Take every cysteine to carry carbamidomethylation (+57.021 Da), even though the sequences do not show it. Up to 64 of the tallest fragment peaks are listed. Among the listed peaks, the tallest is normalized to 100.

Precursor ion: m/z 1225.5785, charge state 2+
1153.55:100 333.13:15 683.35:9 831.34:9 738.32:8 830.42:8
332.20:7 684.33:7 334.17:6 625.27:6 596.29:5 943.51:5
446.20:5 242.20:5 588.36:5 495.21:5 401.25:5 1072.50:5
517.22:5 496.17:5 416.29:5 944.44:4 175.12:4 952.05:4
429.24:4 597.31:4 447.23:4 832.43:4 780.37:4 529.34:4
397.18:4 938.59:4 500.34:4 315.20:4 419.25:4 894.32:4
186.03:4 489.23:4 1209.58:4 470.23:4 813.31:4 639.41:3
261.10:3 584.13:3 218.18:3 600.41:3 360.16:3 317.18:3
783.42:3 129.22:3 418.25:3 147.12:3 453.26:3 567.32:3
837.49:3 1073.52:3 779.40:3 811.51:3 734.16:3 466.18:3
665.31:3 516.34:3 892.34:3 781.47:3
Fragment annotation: 147.12 is y1 +K, 218.18 is y2 +A, 332.20 is y3 +N, 495.21 is y4 +Y, 596.29 is y5 +T, 683.35 is y6 +S, 830.42 is y7 +F, 943.51 is y8 +I, 1072.50 is y9 +E, 186.03 is b2 +AN, 333.13 is b3 +M(ox), 446.20 is b4 +L, 517.22 is b5 +A, 779.40 is b7 +M(ox)D, 892.34 is b8 +I, 665.31 is y6-H2O, 429.24 is b4-NH3, 500.34 is b5-NH3, 418.25 is a4, 489.23 is a5, 1073.52 is y9 isotope
First choice: ANM(ox)LAM(ox)DIQGTSIEIFSTYNAK (0.99)
Molecular formula: C105H168N26O37S2
Precursor mass error: -3.3 ppm
Cleavages seen: 15 of 21
Taxon: Salmonella phage
Precursor neutral mass: 2449.142 Da
Order not fixed by the main ion series: A1-N2, M6-D7, Q9-I13

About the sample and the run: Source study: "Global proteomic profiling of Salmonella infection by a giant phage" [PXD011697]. This one is from Salmonella phage SPN3US. Sample conditions: material: cells; medium: M9CA medium with glucose. Digested with trypsin. MS instrument: Orbitrap Fusion Lumos. Fragments were measured at unit resolution, so match them within 0.5 m/z.